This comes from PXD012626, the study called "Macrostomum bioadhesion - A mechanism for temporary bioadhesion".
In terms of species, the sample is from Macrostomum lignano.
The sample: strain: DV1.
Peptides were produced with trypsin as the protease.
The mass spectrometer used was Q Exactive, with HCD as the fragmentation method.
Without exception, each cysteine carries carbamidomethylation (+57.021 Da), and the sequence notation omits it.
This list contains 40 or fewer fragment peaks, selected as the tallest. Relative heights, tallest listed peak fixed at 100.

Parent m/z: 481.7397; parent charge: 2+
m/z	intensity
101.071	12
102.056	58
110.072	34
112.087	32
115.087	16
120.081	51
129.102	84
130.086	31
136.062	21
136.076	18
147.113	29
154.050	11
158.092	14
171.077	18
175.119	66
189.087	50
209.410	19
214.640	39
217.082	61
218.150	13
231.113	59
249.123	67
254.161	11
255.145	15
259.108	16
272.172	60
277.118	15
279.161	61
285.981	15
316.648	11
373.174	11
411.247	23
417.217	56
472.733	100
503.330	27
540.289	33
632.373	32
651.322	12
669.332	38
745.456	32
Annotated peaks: 102.056: a(1); 112.087: imm(R-NH3); 120.081: imm(F); 158.092: y(1)-NH3; 175.119: y(1); 249.123: a(2); 254.161: y(2)-H2O; 255.145: y(2)-NH3; 259.108: b(2)-H2O; 272.172: y(2); 277.118: b(2); 279.161: y(4)²⁺; 411.247: y(3)-NH3; 417.217: y(6)²⁺; 472.733: p-H2O²⁺; 540.289: y(4)-NH3; 669.332: y(5)-NH3
Likeliest peptide: EFEERPR
Est. probability: 0.99
Chemical formula: C41H63N13O14
Monoisotopic mass: 961.4617 Da
Bonds covered: 5 of 6